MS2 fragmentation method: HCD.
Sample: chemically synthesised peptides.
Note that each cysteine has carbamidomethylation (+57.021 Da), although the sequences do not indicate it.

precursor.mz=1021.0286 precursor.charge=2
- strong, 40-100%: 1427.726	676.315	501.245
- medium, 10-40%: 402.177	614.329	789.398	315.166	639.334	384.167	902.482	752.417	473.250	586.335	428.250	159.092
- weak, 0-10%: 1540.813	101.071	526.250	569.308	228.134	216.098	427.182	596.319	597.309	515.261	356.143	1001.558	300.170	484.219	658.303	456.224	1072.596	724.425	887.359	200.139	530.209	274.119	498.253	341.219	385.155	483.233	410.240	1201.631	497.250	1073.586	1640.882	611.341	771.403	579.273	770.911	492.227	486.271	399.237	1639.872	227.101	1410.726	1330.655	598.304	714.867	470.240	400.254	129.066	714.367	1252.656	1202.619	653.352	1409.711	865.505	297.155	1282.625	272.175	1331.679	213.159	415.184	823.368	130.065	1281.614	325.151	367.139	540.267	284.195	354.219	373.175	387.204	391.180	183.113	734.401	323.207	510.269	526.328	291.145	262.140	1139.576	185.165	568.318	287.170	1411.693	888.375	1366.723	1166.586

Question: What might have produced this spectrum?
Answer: {"WSQVIPEEAVLLPSTEDK": 0.99}

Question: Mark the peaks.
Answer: 1427.726 (y13); 676.315 (y6); 501.245 (b4); 402.177 (b3); 614.329 (b5); 789.398 (y7); 315.166 (internal SQV); 639.334 (internal PEEAVL); 384.167 (b3-H2O); 902.482 (y8); 473.250 (a4); 586.335 (a5); 428.250 (internal SQVI); 159.092 (W immonium); 1540.813 (y14); 101.071 (Q immonium); 526.250 (internal PEEAV); 228.134 (internal QV); 216.098 (internal SQ); 427.182 (internal PEEA); 596.319 (b5-H2O); 597.309 (b5-NH3); 356.143 (internal PEE); 1001.558 (y9); 484.219 (b4-NH3); 658.303 (y6-H2O); 1072.596 (y10); 200.139 (internal QV-CO); 530.209 (internal PSTED); 274.119 (b2); 341.219 (internal QVI); 483.233 (b4-H2O); 1201.631 (y11); 1640.882 (y15 M+1); 770.911 (y14++); 492.227 (y4); 1639.872 (y15); 227.101 (internal PE); 1410.726 (y13-H2O M+1); 714.867 (y13++ M+1); 714.367 (y13++); 1252.656 (b11); 1409.711 (y13-H2O); 297.155 (internal SQV-H2O); 213.159 (internal VI); 415.184 (internal PSTE); 284.195 (internal AVL); 373.175 (y3-H2O); 391.180 (y3); 262.140 (y2); 1139.576 (b10); 185.165 (internal VI-CO)

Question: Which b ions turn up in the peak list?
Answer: b2, b3, b4, b5, b10 and b11.

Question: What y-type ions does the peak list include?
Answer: y2, y3, y4, y6, y7, y8, y9, y10, y11, y13, y14 and y15.